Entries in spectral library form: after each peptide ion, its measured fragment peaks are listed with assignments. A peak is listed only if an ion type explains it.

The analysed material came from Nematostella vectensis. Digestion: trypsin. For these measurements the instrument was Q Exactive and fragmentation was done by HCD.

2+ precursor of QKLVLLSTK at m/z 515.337
72.081, 0.172 "immonium V"
74.061, 0.059 "immonium T"
84.045, 0.098 "immonium Q-NH3"
84.081, 0.214 "immonium K-NH3"
86.097, 0.180 "immonium L/I"
101.071, 0.068 "a1"
129.102, 0.806 "y1-H2O"
130.086, 0.096 "y1-NH3"
147.113, 0.206 "y1"
213.160, 0.028 "LV internal"
230.149, 0.031 "y2-H2O"
239.150, 0.340 "b2-H2O"
240.134, 0.434 "b2-NH3"
248.161, 0.155 "y2"
257.162, 0.019 "b2"
326.243, 0.060 "LVL internal"
335.191, 0.288 "y3"
353.218, 0.260 "b3-NH3"
370.240, 0.031 "b3"
448.277, 0.169 "y4"
451.304, 0.083 "y8(2+)"
452.287, 0.140 "b4-NH3"
506.331, 1.000 "precursor-H2O(2+)"
561.360, 0.383 "y5"
564.386, 0.025 "b5-H2O"
565.374, 0.059 "b5-NH3"
660.428, 0.299 "y6"
677.466, 0.064 "b6-H2O"
773.511, 0.417 "y7"
Probability: 0.99

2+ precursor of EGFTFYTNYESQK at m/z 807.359
120.081, 1.000 "immonium F"
129.102, 0.116 "y1-H2O"
136.076, 0.144 "immonium Y"
147.113, 0.120 "y1"
159.077, 0.025 "a2"
169.061, 0.097 "b2-H2O"
187.072, 0.240 "b2"
216.098, 0.048 "TN internal"
221.128, 0.271 "FT-CO internal"
231.113, 0.140 "FT-H2O internal"
249.123, 0.163 "FT internal"
258.144, 0.037 "y2-NH3"
275.170, 0.042 "y2"
306.145, 0.089 "a3"
316.129, 0.052 "b3-H2O"
334.139, 0.151 "b3"
362.203, 0.272 "y3"
379.162, 0.037 "YTN internal"
417.177, 0.292 "b4-H2O"
435.189, 0.054 "b4"
491.244, 0.117 "y4"
564.245, 0.056 "b5-H2O"
654.310, 0.127 "y5"
768.354, 0.226 "y6"
869.400, 0.550 "y7"
1014.462, 0.030 "y8-H2O"
1032.460, 0.590 "y8"
1179.530, 0.391 "y9"
1280.571, 0.203 "y10"
Probability: 0.99

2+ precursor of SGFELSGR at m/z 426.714
60.045, 0.097 "a1"
84.045, 0.019 "immonium E-H2O"
86.097, 0.395 "immonium L/I"
102.055, 0.040 "immonium E"
117.066, 0.081 "a2"
120.081, 1.000 "immonium F"
145.061, 0.096 "b2"
158.093, 0.016 "y1-NH3"
175.119, 0.077 "y1"
177.102, 0.083 "GF-CO internal"
205.097, 0.037 "GF internal"
232.141, 0.055 "y2"
249.124, 0.077 "FE-CO internal"
274.119, 0.013 "b3-H2O"
277.118, 0.093 "FE internal"
292.128, 0.068 "b3"
302.146, 0.012 "y3-NH3"
319.172, 0.208 "y3"
345.683, 0.019 "y6-H2O(2+)"
354.685, 0.016 "y6(2+)"
432.256, 0.392 "y4"
543.287, 0.034 "y5-H2O"
561.299, 0.286 "y5"
708.365, 0.037 "y6"
Probability: 0.99